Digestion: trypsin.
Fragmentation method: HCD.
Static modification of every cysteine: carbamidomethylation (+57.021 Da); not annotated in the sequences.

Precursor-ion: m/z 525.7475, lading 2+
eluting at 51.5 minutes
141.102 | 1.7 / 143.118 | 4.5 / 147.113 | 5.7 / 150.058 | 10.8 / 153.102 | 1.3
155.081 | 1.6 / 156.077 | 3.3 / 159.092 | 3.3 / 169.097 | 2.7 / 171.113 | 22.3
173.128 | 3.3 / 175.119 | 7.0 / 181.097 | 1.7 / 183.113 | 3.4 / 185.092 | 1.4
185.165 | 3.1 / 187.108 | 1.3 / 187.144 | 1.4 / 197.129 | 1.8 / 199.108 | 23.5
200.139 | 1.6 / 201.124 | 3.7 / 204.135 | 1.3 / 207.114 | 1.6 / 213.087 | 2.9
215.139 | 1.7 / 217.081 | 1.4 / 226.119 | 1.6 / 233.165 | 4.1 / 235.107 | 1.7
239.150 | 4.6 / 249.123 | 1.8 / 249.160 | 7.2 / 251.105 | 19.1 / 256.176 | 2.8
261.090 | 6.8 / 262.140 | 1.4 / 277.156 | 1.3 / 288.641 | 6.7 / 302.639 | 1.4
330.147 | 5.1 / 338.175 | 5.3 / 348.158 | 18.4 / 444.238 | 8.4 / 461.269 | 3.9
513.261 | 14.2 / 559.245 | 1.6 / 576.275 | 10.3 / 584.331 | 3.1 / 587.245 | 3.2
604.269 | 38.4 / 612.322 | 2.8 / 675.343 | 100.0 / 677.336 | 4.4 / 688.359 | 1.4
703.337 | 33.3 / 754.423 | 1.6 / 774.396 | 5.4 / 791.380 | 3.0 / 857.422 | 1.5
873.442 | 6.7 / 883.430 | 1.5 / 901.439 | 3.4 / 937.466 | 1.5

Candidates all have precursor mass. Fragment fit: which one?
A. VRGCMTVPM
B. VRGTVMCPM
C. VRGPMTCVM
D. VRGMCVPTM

VRGMCVPTM (D). The matched b and y ions number 5 for A, 3 for B, 4 for C and 9 for D.

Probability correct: 99%
Matched peaks: {"150.058": "y1", "251.105": "y2", "348.158": "y3", "256.176": "b2", "444.238": "b4", "604.269": "b5", "302.639": "b5 2+", "703.337": "b6", "901.439": "b8", "330.147": "y3-H2O", "239.150": "b2-NH3", "587.245": "b5-NH3", "883.430": "b8-H2O", "576.275": "a5", "675.343": "a6", "873.442": "a8"}